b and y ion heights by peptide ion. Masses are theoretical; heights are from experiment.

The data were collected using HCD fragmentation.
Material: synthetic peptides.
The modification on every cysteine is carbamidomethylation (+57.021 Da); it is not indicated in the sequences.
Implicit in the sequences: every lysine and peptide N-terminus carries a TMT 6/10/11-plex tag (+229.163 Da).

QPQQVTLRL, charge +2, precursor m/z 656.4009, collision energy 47
132.102 2 y1
288.203 13 y2
358.229 100 b1
401.287 6 y3
455.282 5 b2
502.335 6 y4
583.340 28 b3
601.403 5 y5
711.399 26 b4
729.462 5 y6
810.467 6 b5
857.520 4 y7
911.515 3 b6
954.573 22 y8

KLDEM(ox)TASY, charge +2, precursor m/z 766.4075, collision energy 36
182.081 25 y1
269.113 29 y2
472.794 100 b4²⁺
546.312 45 b5²⁺
587.428 20 b1
596.836 46 b6²⁺
632.355 25 b7²⁺
675.871 14 b8²⁺
700.512 5 b2
815.539 36 b3
944.582 27 b4
1091.617 4 b5
1192.665 2 b6

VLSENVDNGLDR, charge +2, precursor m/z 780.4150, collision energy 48
175.119 100 y1
290.146 8 y2
329.239 65 b1
403.230 2 y3
442.323 24 b2
460.251 7 y4
529.355 15 b3
574.294 30 y5
658.397 12 b4
689.321 2 y6
772.440 10 b5
902.433 1 y8

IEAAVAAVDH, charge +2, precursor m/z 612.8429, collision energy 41
156.077 100 y1
271.104 43 y2
343.254 14 b1
370.172 5 y3
441.209 3 y4
472.297 23 b2
512.246 2 y5
543.334 30 b3
614.371 68 b4
713.440 39 b5
784.477 32 b6
855.514 13 b7
954.582 1 b8
1069.609 2 b9

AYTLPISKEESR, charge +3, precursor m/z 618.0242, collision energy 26
175.119 5 y1
262.151 50 y2
301.207 8 b1
391.194 6 y3
464.271 3 b2
482.767 3 y6²⁺
565.318 6 b3
587.835 10 y8²⁺
644.377 4 y9²⁺
666.918 4 b8²⁺
678.402 13 b4
694.901 6 y10²⁺
731.440 17 b9²⁺
776.433 17 y11²⁺
795.961 100 b10²⁺
839.477 14 b11²⁺
964.526 5 y6

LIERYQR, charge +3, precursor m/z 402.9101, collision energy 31
175.119 100 y1
233.624 5 y3²⁺
303.178 20 y2
311.675 39 y4²⁺
343.254 57 b1
371.245 30 b4²⁺
432.738 13 y6²⁺
452.776 8 b5²⁺
456.338 40 b2
466.241 38 y3
516.806 29 b6²⁺
585.381 21 b3

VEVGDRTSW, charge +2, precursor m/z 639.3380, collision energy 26
205.097 33 y1
292.129 33 y2
329.239 58 b1
393.177 5 y3
443.253 69 b6²⁺
458.281 48 b2
493.777 32 b7²⁺
537.293 58 b8²⁺
549.278 100 y4
557.350 26 b3
614.371 6 b4
664.305 3 y5
721.326 19 y6
729.398 71 b5
820.395 33 y7
949.437 48 y8

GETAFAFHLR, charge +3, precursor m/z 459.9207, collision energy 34
175.119 22 y1
213.135 22 y3²⁺
286.669 13 y4²⁺
287.192 2 b1
288.203 22 y2
322.187 9 y5²⁺
395.722 7 y6²⁺
416.234 21 b2
425.262 43 y3
517.282 51 b3
572.330 51 y4
588.319 100 b4
643.367 62 y5
735.387 34 b5
790.436 23 y6
806.425 17 b6
861.473 2 y7
953.493 4 b7

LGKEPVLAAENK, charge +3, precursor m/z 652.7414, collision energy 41
343.254 26 b1
376.276 39 y1
379.270 23 b3²⁺
400.276 11 b2
443.792 77 b4²⁺
490.319 58 y2
492.318 60 b5²⁺
541.852 100 b6²⁺
598.394 55 b7²⁺
619.361 38 y3
633.913 32 b8²⁺
669.431 15 b9²⁺
690.398 57 y4
733.953 7 b10²⁺
757.534 12 b3
761.435 66 y5
790.974 2 b11²⁺
807.485 16 y11²⁺
874.520 44 y6
886.576 24 b4
973.588 6 y7
1070.641 38 y8
1082.697 12 b6
1195.781 8 b7
1199.683 7 y9
1266.819 5 b8
1337.856 2 b9

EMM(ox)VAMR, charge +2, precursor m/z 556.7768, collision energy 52
175.119 100 y1
306.159 9 y2
359.213 68 b1
377.197 11 y3
476.265 8 y4
490.253 57 b2
637.289 7 b3

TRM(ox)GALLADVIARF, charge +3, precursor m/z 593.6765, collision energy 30
166.086 11 y1
438.252 11 b6²⁺
494.794 22 b7²⁺
506.309 22 y4
530.313 11 b8²⁺
587.826 100 b9²⁺
605.377 89 y5
637.360 33 b10²⁺
693.902 11 b11²⁺
720.404 33 y6
791.441 44 y7
904.525 22 y8

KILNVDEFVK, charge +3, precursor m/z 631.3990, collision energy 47
294.218 75 b1²⁺
350.760 52 b2²⁺
376.276 100 y1
407.302 48 b3²⁺
464.323 64 b4²⁺
475.344 44 y2
513.857 11 b5²⁺
571.371 73 b6²⁺
587.428 38 b1
622.413 25 y3
635.892 19 b7²⁺
700.512 10 b2
751.455 16 y4
813.596 6 b3
866.482 10 y5
927.639 11 b4
965.551 3 y6
1026.708 1 b5
1079.593 3 y7
1141.734 9 b6
1192.677 2 y8
1270.777 4 b7